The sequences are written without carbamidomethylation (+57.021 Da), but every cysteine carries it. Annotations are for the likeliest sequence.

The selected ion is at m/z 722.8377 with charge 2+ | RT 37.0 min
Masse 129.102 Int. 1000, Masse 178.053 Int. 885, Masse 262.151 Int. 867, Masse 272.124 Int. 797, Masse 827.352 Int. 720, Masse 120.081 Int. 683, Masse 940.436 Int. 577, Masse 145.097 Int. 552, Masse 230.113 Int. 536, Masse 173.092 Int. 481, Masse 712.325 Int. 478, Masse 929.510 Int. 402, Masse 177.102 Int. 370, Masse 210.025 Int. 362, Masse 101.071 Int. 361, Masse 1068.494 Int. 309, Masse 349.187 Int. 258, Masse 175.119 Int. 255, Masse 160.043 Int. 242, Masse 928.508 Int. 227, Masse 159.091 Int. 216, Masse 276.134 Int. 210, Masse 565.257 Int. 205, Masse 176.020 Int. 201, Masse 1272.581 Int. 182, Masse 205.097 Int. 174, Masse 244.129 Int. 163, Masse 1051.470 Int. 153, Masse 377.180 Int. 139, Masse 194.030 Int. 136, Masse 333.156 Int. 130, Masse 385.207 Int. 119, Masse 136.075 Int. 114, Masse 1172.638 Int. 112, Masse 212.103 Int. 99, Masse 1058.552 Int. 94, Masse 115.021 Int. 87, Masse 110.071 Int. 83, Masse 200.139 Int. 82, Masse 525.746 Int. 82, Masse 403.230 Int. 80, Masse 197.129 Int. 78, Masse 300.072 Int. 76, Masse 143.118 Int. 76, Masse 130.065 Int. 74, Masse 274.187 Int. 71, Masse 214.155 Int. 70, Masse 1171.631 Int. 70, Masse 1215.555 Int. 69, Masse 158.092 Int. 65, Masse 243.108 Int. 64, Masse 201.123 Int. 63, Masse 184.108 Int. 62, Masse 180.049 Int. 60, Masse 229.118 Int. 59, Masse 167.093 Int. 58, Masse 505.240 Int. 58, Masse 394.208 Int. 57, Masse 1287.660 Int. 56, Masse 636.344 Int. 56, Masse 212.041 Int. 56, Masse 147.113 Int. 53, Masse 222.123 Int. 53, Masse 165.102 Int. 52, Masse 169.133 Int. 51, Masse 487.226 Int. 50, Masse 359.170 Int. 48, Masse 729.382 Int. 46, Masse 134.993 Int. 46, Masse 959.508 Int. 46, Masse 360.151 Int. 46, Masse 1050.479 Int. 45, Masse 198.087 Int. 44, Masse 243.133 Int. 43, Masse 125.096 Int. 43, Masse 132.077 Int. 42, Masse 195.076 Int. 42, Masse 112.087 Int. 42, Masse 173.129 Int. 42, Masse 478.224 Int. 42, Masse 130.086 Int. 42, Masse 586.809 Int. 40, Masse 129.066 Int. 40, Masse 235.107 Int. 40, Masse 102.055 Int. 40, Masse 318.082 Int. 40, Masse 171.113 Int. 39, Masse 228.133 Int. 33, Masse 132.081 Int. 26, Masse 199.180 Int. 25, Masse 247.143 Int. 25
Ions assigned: 175.119 [y1+ +R]; 262.151 [y2+ +S]; 478.224 [y4+ +TD]; 565.257 [y5+ +S]; 712.325 [y6+ +F]; 827.352 [y7+ +D]; 940.436 [y8+ +I]; 1215.555 [y10+ +FQ]; 1272.581 [y11+ +G]; 173.092 [b2+ +TA]; 230.113 [b3+ +G]; 377.180 [b4+ +F]; 505.240 [b5+ +Q]; 1068.494 [b10+]; 158.092 [y1-NH3+]; 360.151 [y3-NH3+]; 525.746 [y9-H2O++]; 212.103 [b3-H2O+]; 359.170 [b4-H2O+]; 487.226 [b5-H2O+]; 1050.479 [b10-H2O+]; 1051.470 [b10-NH3+]; 145.097 [a2+]; 349.187 [a4+]; 129.066 [AG internal]; 177.102 [GF-CO internal]; 201.123 [ID-CO internal]; 205.097 [GF internal]; 229.118 [ID internal]; 235.107 [FS internal]; 276.134 [FQ internal]; 333.156 [GFQ internal]; 101.071 [Imm-Q]; 112.087 [Imm-R-NH3]; 120.081 [Imm-F]
Candidate: TAGFQIDFSTDSR
Confidence: 0.99
Modifications: none
Backbone bonds with an ion: 11 of 12
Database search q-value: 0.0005
Precursor neutral mass: 1443.661 Da

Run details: The biological source of the sample is Macrostomum lignano. The study identifies the proteins behind temporary adhesion in the flatworm Macrostomum lignano. Adhesive footprints from intact and tail-amputated worms, deglycosylated tail tissue, and lectin PNA pull-downs with blocked-lectin controls were analysed by LC-MS/MS after digestion with different proteases. Sample conditions: strain: DV1; material: adhesive footprints. The proteins had been digested by trypsin. The peptide ions were fragmented by HCD; the mass spectrometer was Q Exactive.